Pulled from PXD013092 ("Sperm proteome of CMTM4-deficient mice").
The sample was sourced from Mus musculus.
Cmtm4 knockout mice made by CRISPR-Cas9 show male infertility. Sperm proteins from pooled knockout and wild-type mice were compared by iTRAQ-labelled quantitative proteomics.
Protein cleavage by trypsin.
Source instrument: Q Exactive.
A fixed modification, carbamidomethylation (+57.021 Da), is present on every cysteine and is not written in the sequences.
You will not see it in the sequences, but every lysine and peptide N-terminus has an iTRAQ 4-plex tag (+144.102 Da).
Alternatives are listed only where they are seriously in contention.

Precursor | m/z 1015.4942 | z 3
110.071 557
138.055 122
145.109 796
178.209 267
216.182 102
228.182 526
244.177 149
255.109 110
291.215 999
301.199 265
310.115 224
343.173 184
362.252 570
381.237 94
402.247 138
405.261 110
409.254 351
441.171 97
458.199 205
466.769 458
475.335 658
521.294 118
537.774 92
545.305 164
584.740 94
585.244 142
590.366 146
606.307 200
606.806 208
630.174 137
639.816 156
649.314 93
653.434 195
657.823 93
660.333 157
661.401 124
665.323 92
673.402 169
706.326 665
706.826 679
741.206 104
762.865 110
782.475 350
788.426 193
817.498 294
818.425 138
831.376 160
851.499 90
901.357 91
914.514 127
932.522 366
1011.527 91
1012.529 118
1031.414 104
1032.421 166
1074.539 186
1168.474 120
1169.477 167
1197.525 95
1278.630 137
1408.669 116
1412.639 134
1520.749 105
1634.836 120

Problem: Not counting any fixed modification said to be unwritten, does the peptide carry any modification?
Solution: None.

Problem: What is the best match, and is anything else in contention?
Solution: VHKECCHGDLLECADDRADLAK (very strong, 99%)

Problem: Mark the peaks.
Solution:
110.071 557 imm(H)
138.055 122 ?
145.109 796 intact tag
178.209 267 ?
216.182 102 a1+
228.182 526 ?
244.177 149 b1+
255.109 110 ?
291.215 999 y1+
301.199 265 ?
310.115 224 HGD internal
343.173 184 DRA internal
362.252 570 y2+
381.237 94 b2+
402.247 138 KE internal
405.261 110 ?
409.254 351 y6++
441.171 97 ?
458.199 205 ADDR internal
466.769 458 y7++
475.335 658 y3+
521.294 118 ?
537.774 92 ?
545.305 164 ?
584.740 94 ?
585.244 142 ?
590.366 146 y4+
606.307 200 ?
606.806 208 ?
630.174 137 ?
639.816 156 y10++
649.314 93 ?
653.434 195 b3+
657.823 93 ?
660.333 157 ?
661.401 124 y5+
665.323 92 ?
673.402 169 ?
706.326 665 b9++
706.826 679 b9++ iso1
741.206 104 ?
762.865 110 b10++
782.475 350 b4+
788.426 193 ?
817.498 294 y6+
818.425 138 ?
831.376 160 ?
851.499 90 ?
901.357 91 ?
914.514 127 y7-H2O+
932.522 366 y7+
1011.527 91 ?
1012.529 118 ?
1031.414 104 ?
1032.421 166 ?
1074.539 186 ?
1168.474 120 ?
1169.477 167 ?
1197.525 95 ?
1278.630 137 y10+
1408.669 116 ?
1412.639 134 ?
1520.749 105 y12+
1634.836 120 ?

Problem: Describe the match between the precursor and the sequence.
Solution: The error is -1.0 ppm relative to the theoretical m/z of 1015.4953.

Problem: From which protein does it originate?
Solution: Albumin (ALB, P02769, Bos taurus), residues 264 to 285.

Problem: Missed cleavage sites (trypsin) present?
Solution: 2 skipped, after K3 and R17.